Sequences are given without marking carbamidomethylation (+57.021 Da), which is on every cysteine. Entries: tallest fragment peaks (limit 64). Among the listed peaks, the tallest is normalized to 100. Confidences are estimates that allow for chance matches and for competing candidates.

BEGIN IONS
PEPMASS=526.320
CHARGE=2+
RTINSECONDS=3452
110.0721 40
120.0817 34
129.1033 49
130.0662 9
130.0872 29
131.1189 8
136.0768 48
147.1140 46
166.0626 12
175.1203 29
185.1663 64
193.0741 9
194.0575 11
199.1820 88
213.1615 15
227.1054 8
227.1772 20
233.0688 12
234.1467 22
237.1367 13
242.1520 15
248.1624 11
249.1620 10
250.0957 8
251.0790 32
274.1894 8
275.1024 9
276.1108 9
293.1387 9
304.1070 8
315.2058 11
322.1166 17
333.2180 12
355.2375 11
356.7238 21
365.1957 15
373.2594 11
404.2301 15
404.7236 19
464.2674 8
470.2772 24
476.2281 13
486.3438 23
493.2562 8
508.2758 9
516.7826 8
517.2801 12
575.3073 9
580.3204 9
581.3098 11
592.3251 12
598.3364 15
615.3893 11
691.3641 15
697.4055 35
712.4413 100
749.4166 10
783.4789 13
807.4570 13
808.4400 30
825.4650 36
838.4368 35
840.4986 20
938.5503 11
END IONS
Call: LLQVQHVSK, likely; or ILQVQHVSK, long shot
The sequence fits with Ile and with Leu.
Precursor neutral mass: 1050.625 Da
Peak identities, assuming the first: H immonium at 110.0721; y1-H2O at 129.1033; y1-NH3 at 130.0872; y1 at 147.1140; a2 at 199.1820; b2 at 227.1772; y2 at 234.1467; y3-H2O at 315.2058; y3 at 333.2180; b3 at 355.2375; int. VQH at 365.1957; y7-H2O++ at 404.2301; y7-NH3++ at 404.7236; int. VQHV at 464.2674; y4 at 470.2772; int. QVQH at 493.2562; y5-H2O at 580.3204; y5-NH3 at 581.3098; y5 at 598.3364; y6 at 697.4055; y7-H2O at 807.4570; y7-NH3 at 808.4400; y7 at 825.4650; y8 at 938.5503

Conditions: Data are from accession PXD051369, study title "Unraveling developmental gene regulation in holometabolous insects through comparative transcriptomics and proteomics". The biological material was derived from Bombyx mori. Experimental condition: material: whole animal; time: egg, freshly laid (white); stage: egg. Digestion enzyme: trypsin. Mass spectrometer: Orbitrap Exploris 480. Fragmentation method: HCD.